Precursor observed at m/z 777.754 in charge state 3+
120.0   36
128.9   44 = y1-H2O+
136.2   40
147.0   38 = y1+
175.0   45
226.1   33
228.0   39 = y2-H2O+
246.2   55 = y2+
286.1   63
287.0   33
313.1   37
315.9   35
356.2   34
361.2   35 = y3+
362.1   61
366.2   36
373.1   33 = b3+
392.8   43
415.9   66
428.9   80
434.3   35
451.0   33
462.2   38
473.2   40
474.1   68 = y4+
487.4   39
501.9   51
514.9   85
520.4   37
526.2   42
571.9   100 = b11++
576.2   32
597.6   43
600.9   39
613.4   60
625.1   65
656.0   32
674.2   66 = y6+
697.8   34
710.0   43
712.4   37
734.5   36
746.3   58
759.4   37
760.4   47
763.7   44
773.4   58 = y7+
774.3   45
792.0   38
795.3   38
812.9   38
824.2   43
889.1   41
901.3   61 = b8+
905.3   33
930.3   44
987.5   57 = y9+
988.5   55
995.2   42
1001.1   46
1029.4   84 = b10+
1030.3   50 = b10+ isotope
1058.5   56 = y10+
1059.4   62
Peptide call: QLMNPM[Oxidation]AVAGLMATLVSLLDVK
Probability: 0.85
Lower-ranked matches: QLMNPMAVAGLM[Oxidation]ATLVSLLDVK [0.10]
The peaks do not settle the modification site.
Modifications: oxidation on M6; Monoisotopic mass: 2330.2412 Da; Intensity explained: 28%; Backbone bonds with an ion: 12 of 21; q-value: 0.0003; From protein: 26S proteasome non-ATPase regulatory subunit 2 (Rpn1, Q9VW54); Location: 797-818; Organism: Drosophila melanogaster; Order taken from the database: Q1-M3, N4-V8, A9-G10, T14-L15, S17-L18

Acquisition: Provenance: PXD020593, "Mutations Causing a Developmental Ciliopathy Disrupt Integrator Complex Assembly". The study covers Drosophila melanogaster and Homo sapiens. Sample conditions: strain: S2. Digest: trypsin. Acquisition instrument: Orbitrap Fusion. The fragment scans are low resolution (about ±0.5 m/z).